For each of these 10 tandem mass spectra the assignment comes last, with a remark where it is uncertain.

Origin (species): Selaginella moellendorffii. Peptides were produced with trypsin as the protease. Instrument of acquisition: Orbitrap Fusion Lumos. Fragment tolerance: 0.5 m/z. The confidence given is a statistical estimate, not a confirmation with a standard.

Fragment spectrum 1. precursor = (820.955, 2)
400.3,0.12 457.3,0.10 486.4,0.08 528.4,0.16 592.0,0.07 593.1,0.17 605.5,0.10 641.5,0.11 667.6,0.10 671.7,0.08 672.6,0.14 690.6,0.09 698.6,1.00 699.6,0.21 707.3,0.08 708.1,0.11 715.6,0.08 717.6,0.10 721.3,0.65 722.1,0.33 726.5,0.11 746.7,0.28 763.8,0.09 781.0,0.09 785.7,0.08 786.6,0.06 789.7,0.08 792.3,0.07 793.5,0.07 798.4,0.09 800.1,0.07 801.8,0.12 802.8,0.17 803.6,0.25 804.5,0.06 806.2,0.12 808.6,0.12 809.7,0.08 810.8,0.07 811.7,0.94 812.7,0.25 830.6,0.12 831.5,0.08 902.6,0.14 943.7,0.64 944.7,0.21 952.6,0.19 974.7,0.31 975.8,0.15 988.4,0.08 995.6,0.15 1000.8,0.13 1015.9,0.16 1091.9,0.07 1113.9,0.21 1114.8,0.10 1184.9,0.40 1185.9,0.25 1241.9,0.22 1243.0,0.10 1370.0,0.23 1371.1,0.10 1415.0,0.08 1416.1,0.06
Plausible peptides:
1. LLDDPLYLGLQQPR | 99%
Formula: C75H121N19O22
Residues whose order the peaks leave open: P5-L6, P13-R14
Peak identities:
* 457.3 = b(4)
* 528.4 = y(4)
* 593.1 = y(10)^2
* 641.5 = y(5)
* 667.6 = b(6)
* 698.6 = y(6)
* 699.6 = y(6) iso1
* 708.1 = y(12)^2
* 811.7 = y(7)
* 812.7 = y(7) iso1
* 830.6 = b(7)
* 831.5 = b(7) iso1
* 943.7 = b(8)
* 944.7 = b(8) iso1
* 974.7 = y(8)
* 975.8 = y(8) iso1
* 1000.8 = b(9)
* 1113.9 = b(10)
* 1114.8 = b(10) iso1
* 1184.9 = y(10)
* 1185.9 = y(10) iso1
* 1241.9 = b(11)
* 1243.0 = b(11) iso1
* 1370.0 = b(12)
* 1371.1 = b(12) iso1
* 1415.0 = y(12)
* 1416.1 = y(12) iso1

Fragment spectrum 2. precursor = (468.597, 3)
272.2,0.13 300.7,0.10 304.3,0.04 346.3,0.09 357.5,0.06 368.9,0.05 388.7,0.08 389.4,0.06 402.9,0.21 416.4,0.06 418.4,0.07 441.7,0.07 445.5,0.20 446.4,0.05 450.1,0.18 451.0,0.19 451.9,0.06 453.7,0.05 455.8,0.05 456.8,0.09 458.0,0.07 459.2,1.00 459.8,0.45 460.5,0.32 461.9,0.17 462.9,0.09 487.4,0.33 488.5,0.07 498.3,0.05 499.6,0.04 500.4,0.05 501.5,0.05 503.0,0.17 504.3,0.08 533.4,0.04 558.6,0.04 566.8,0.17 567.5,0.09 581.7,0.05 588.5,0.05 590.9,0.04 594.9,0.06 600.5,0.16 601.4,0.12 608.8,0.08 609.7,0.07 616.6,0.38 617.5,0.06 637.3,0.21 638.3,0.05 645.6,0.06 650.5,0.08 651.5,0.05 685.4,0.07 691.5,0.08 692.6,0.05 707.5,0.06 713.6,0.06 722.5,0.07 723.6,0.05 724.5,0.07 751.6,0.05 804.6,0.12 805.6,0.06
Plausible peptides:
1. GGGPTHLAILSQPR | 99%
Formula: C61H102N20O18
Residues whose order the peaks leave open: G1-A8, P13-R14
Peak identities:
* 272.2 = y(2)
* 346.3 = b(8)^2
* 402.9 = b(9)^2
* 459.2 = b(10)^2
* 487.4 = y(4)
* 488.5 = y(4) iso1
* 503.0 = b(11)^2
* 566.8 = b(12)^2
* 600.5 = y(5)
* 691.5 = b(8)
* 713.6 = y(6)
* 804.6 = b(9)
* 805.6 = b(9) iso1

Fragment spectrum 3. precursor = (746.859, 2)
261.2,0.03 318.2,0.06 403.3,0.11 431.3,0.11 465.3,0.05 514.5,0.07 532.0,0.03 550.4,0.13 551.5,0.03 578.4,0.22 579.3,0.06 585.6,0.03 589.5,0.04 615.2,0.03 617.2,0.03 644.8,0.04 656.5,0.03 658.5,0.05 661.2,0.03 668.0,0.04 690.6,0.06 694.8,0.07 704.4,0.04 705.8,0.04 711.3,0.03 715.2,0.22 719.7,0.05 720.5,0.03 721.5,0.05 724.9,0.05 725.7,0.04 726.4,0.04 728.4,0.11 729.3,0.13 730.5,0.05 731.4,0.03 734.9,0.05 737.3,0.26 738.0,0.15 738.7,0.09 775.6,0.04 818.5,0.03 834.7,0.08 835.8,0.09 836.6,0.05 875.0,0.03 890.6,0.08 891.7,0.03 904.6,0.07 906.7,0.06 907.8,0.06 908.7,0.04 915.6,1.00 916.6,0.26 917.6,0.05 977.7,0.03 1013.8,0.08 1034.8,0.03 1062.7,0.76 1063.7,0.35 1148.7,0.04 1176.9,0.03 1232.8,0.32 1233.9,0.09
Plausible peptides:
1. LM[Oxidation]GIFPNDDEVAR | 99%
Formula: C64H101N17O22S
Residues whose order the peaks leave open: D9-E10, V11-R13
Peak identities:
* 261.2 = b(2)
* 318.2 = b(3)
* 403.3 = a(4)
* 431.3 = b(4)
* 532.0 = y(9)^2
* 550.4 = a(5)
* 578.4 = b(5)
* 579.3 = b(5) iso1
* 589.5 = y(5)
* 690.6 = y(12)^2
* 704.4 = y(6)
* 738.0 = parent-H2O^2
* 818.5 = y(7)
* 904.6 = b(8)
* 915.6 = y(8)
* 916.6 = y(8) iso1
* 1062.7 = y(9)
* 1063.7 = y(9) iso1
* 1148.7 = b(10)
* 1232.8 = y(11)
* 1233.9 = y(11) iso1

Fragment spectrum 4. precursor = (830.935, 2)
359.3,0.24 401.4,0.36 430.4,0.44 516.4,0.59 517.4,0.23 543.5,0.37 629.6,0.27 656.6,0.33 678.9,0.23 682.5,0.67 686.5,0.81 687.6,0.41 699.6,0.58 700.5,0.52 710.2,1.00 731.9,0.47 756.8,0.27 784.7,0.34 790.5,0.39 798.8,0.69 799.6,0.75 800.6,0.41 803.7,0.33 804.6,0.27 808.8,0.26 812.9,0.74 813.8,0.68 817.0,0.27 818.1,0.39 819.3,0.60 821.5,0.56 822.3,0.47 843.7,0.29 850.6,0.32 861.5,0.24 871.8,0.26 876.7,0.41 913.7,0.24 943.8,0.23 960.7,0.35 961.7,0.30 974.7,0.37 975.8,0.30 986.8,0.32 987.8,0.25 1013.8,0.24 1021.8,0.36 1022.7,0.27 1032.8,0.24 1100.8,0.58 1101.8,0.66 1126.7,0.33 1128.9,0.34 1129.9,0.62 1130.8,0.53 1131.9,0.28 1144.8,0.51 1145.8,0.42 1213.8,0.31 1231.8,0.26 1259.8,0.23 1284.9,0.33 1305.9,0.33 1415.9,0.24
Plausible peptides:
1. ELLGM[Oxidation]DDSQLLAIAR | 99%
Formula: C70H121N19O25S
Residues whose order the peaks leave open: E1-L2, G4-M5, A14-R15
Peak identities:
* 359.3 = y(3)
* 430.4 = y(4)
* 543.5 = y(5)
* 656.6 = y(6)
* 710.2 = y(13)^2
* 784.7 = y(7)
* 790.5 = b(7)
* 871.8 = y(8)
* 986.8 = y(9)
* 987.8 = y(9) iso1
* 1101.8 = y(10)
* 1231.8 = b(11)
* 1305.9 = y(12)
* 1415.9 = b(13)

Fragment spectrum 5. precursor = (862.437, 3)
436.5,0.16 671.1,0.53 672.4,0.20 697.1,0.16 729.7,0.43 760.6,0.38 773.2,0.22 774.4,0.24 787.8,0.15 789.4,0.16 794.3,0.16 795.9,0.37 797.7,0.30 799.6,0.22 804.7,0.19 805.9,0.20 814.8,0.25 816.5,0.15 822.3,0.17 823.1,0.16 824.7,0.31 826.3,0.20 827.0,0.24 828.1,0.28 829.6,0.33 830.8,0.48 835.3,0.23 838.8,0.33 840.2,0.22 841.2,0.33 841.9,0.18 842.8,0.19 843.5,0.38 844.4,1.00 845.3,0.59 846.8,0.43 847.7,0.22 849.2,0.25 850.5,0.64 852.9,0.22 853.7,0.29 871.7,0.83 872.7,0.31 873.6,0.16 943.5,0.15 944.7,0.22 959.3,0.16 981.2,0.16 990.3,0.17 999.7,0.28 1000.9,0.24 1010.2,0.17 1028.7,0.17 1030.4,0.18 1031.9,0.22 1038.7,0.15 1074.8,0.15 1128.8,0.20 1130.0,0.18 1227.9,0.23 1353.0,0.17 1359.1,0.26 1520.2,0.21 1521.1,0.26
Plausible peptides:
1. QGITSTNIEVDTVVEQPPVQESSK | 90%
Formula: C109H181N29O43
Residues whose order the peaks leave open: Q1-E9, V10-V13, P18-K24
Peak identities:
* 436.5 = y(8)^2
* 671.1 = b(13)-H2O^2
* 729.7 = b(14)^2
* 774.4 = y(7)
* 794.3 = b(15)^2
* 797.7 = b(8)-H2O
* 849.2 = b(16)-H2O^2
* 871.7 = y(8)
* 872.7 = y(8) iso1
* 944.7 = b(9)
* 999.7 = y(9) or y(18)^2
* 1128.8 = y(10)
* 1227.9 = y(11)

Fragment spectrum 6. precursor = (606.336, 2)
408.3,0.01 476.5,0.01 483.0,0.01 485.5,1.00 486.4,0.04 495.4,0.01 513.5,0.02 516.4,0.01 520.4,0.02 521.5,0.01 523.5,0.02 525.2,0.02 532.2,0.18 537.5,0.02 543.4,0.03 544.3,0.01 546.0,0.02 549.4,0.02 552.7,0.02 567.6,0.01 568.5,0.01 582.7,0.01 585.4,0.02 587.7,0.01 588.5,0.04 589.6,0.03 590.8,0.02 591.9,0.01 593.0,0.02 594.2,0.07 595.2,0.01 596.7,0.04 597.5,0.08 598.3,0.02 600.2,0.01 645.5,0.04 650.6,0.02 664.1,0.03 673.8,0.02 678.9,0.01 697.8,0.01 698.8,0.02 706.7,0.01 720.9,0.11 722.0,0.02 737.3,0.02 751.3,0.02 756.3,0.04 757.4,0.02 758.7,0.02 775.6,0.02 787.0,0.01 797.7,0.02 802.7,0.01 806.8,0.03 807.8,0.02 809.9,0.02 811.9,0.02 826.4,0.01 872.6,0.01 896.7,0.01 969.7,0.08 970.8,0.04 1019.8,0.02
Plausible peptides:
1. ELPGGLEDLIR | 90%
Formula: C53H90N14O18
Residues whose order the peaks leave open: E1-L2, P3-L6, E7-R11
Peak identities:
* 485.5 = y(9)^2
* 597.5 = parent-H2O^2
* 645.5 = y(5)
* 969.7 = y(9)
* 970.8 = y(9) iso1

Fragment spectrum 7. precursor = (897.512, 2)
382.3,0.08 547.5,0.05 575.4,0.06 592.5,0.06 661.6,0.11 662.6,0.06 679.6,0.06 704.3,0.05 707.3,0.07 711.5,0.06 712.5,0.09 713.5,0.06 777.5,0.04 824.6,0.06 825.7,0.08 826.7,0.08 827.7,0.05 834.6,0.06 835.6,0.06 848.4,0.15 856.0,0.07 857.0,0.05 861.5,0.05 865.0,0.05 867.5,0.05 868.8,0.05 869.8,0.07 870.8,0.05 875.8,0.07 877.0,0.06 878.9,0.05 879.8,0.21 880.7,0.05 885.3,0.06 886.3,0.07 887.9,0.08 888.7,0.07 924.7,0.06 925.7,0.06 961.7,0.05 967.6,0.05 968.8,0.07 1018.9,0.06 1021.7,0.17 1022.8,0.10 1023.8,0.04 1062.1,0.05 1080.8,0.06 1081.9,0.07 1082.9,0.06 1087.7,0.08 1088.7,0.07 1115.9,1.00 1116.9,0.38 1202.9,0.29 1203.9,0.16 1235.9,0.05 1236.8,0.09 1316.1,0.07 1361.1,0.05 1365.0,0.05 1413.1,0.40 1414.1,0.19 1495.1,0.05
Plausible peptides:
1. VPANPLSPGAPFVISSIK | 99%
Formula: C84H136N20O23
Residues whose order the peaks leave open: P2-N4, A10-V13, S15-K18
Peak identities:
* 382.3 = b(4)
* 547.5 = y(5)
* 575.4 = b(6)-NH3
* 592.5 = b(6)
* 661.6 = b(7)-H2O
* 679.6 = b(7)
* 707.3 = y(14)^2
* 848.4 = y(17)^2
* 961.7 = y(9)
* 1018.9 = y(10)
* 1115.9 = y(11)
* 1116.9 = y(11) iso1
* 1202.9 = y(12)
* 1203.9 = y(12) iso1
* 1316.1 = y(13)
* 1361.1 = b(14)
* 1413.1 = y(14)
* 1414.1 = y(14) iso1

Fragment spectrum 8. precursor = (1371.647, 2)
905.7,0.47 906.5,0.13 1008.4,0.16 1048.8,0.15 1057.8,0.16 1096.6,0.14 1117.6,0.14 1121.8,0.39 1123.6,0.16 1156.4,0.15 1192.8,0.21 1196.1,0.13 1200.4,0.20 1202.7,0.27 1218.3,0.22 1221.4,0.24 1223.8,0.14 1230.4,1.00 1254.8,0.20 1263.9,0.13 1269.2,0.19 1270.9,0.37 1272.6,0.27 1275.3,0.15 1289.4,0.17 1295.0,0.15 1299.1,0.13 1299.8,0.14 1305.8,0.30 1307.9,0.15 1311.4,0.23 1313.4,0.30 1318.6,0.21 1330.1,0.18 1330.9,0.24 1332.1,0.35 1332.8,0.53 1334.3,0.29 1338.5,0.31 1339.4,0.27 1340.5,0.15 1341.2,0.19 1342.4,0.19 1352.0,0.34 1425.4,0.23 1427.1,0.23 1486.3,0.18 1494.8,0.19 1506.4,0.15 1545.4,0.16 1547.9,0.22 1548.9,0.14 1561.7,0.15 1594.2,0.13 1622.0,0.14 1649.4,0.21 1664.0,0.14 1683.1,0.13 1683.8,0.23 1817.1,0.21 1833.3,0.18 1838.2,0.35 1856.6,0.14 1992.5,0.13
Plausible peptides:
1. LAVPEIESGALDSMHATDATVDDTQR | 60%
2. another sequence or form | 40%
Peak identities:
* 905.7 = y(8)
* 1121.8 = y(10)
* 1192.8 = y(11)
* 1230.4 = y(23)^2
* 1270.9 = y(24)-H2O^2
* 1547.9 = y(14)
* 1548.9 = y(14) iso1
* 1622.0 = b(16)
* 1838.2 = b(18)

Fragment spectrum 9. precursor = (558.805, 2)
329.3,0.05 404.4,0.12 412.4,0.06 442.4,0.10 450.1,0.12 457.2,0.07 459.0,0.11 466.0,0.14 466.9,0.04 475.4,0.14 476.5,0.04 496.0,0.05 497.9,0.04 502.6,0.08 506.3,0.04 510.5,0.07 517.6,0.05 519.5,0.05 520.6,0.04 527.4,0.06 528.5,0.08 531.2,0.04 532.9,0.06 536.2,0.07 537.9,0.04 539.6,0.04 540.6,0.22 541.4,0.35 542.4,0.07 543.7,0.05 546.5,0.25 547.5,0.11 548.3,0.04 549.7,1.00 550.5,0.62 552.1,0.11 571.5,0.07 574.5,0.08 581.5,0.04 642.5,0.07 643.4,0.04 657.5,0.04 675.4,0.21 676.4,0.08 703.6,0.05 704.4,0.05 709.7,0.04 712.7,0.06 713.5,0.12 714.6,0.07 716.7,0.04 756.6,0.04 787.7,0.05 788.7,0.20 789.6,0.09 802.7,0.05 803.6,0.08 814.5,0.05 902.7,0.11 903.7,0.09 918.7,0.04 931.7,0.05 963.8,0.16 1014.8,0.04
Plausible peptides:
1. LSQLEAATQR | 99%
Formula: C46H81N15O17
Residues whose order the peaks leave open: L1-S2, Q9-R10
Peak identities:
* 329.3 = b(3)
* 404.4 = y(3)
* 442.4 = b(4)
* 450.1 = y(8)-H2O^2
* 459.0 = y(8)^2
* 475.4 = y(4)
* 476.5 = y(4) iso1
* 528.5 = y(5)-H2O
* 546.5 = y(5)
* 547.5 = y(5) iso1
* 549.7 = parent-H2O^2
* 571.5 = b(5)
* 642.5 = b(6)
* 643.4 = b(6) iso1
* 657.5 = y(6)-H2O
* 675.4 = y(6)
* 676.4 = y(6) iso1
* 713.5 = b(7)
* 714.6 = b(7) iso1
* 788.7 = y(7)
* 789.6 = y(7) iso1
* 814.5 = b(8)

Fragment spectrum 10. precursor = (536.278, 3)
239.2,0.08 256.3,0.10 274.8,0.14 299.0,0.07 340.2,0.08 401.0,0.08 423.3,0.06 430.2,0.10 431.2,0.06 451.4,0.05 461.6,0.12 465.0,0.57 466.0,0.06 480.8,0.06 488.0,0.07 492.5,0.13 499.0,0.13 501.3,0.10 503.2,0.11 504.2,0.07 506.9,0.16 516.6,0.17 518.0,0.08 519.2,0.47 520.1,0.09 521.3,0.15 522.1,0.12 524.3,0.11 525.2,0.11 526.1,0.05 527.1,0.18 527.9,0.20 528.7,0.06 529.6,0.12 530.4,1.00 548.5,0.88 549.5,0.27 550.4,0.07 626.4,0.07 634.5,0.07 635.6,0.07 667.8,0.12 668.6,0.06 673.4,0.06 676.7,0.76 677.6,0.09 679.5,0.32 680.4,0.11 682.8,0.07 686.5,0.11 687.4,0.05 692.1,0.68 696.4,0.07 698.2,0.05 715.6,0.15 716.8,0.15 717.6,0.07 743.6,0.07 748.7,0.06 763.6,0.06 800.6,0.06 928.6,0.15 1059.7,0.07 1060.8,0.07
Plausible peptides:
1. VRPGFEGGQMPLYR | 99%
Formula: C72H111N21O19S
Residues whose order the peaks leave open: V1-R2, P3-E6, L12-R14
Peak identities:
* 239.2 = b(2)-NH3
* 256.3 = b(2)
* 274.8 = y(4)^2
* 340.2 = y(5)^2
* 401.0 = b(8)^2
* 451.4 = y(3)
* 461.6 = y(8)^2
* 465.0 = b(9)^2
* 548.5 = y(4)
* 549.5 = y(4) iso1
* 676.7 = y(12)^2
* 679.5 = y(5)
* 680.4 = y(5) iso1
* 686.5 = b(6)
* 687.4 = b(6) iso1
* 743.6 = b(7)
* 800.6 = b(8)
* 928.6 = b(9)
* 1059.7 = b(10)